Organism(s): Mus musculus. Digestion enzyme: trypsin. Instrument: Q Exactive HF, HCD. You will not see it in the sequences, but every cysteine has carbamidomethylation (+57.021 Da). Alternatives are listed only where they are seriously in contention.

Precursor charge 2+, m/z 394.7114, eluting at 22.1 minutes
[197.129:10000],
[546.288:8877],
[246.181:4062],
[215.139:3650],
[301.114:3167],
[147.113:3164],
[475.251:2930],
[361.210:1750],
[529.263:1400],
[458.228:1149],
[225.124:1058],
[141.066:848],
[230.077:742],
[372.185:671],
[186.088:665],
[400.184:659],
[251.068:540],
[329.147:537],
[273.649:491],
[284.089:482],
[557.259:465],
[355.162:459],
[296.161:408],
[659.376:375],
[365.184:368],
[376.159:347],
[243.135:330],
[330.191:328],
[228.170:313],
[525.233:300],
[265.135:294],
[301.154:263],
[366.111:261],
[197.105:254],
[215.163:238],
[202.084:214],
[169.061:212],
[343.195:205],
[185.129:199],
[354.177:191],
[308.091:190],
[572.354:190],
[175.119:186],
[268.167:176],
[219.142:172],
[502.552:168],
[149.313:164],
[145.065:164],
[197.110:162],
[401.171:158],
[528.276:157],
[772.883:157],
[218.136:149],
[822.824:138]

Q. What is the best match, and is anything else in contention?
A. ELANDVK, probability 99%

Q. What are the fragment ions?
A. 546.288 y5; 246.181 y2; 215.139 a2; 301.114 int(AND); 147.113 y1; 475.251 y4; 361.210 y3; 529.263 y5-NH3; 458.228 y4-NH3; 225.124 b2-H2O; 230.077 int(ND); 186.088 int(AN); 400.184 int(ANDV); 329.147 int(NDV); 273.649 y5++; 296.161 b3-H2O; 659.376 y6; 243.135 b2; 330.191 y6++; 228.170 y2-H2O; 525.233 b5-H2O; 265.135 y5-NH3++; 202.084 int(ND-CO); 343.195 y3-H2O; 185.129 int(LA); 528.276 y5-H2O

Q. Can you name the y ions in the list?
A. y1, y2, y3, y4, y5 and y6.